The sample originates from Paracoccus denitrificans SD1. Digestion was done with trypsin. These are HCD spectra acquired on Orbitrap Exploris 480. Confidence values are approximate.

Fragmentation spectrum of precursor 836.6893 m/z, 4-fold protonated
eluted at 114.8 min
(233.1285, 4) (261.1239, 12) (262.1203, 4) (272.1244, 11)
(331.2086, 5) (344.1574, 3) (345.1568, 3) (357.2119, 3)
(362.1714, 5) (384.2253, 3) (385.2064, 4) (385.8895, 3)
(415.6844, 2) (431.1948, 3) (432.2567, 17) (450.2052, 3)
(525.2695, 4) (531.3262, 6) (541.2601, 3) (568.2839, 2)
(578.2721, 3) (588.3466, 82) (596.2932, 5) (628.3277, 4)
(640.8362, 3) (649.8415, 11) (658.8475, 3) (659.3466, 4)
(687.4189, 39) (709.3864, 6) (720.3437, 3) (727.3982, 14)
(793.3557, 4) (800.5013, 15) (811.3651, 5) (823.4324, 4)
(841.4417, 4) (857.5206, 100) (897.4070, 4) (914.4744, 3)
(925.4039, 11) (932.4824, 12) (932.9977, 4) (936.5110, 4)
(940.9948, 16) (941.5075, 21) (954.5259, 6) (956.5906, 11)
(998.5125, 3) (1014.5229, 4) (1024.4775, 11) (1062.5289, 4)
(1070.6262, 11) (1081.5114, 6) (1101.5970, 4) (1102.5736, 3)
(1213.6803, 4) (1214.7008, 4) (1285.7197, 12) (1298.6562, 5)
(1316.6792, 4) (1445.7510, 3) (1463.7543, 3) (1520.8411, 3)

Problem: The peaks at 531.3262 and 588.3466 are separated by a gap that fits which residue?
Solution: Gap 57.0204: glycine (G), residue mass 57.0215.

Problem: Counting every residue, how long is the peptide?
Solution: Peptide length = 33 residues.

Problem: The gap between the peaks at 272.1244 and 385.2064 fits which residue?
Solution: The step is 113.0820; leucine or isoleucine (L/I) has residue mass 113.0841 and matches it.

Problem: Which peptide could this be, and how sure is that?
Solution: VDGLGTAIGGLFNTFPYTSFSQNVGLVGVTGVR
Estimated confidence: 99%

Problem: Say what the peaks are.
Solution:
857.5206: y9+
588.3466: y6+
687.4189: y7+
432.2567: y4+
940.9948: y18++
800.5013: y8+
727.3982: b8+
932.4824: y18-NH3++
1285.7197: y13+
261.1239: PY internal
1070.6262: y11+
956.5906: y10+
272.1244: b3+
954.5259: b11+
531.3262: y5+
709.3864: b8-H2O+
331.2086: y3+
362.1714: PYT internal
936.5110: b11-H2O+
823.4324: b10-H2O+
1316.6792: b14+
1014.5229: y19++
385.2064: b4+
1101.5970: b12+
262.1203: FN internal
525.2695: b6-H2O+
841.4417: b10+
233.1285: PY-CO internal
1445.7510: b15-H2O+
1463.7543: b15+
357.2119: a4+
384.2253: NVGL internal

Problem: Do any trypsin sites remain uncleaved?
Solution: No missed cleavages.

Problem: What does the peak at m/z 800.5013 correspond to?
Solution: Peak m/z 800.5013 -> y8+: the last 8 residues (LVGVTGVR), charge 1+.

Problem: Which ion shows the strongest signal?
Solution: For m/z 857.5206, the assignment is y9+: the last 9 residues (GLVGVTGVR), charge 1+.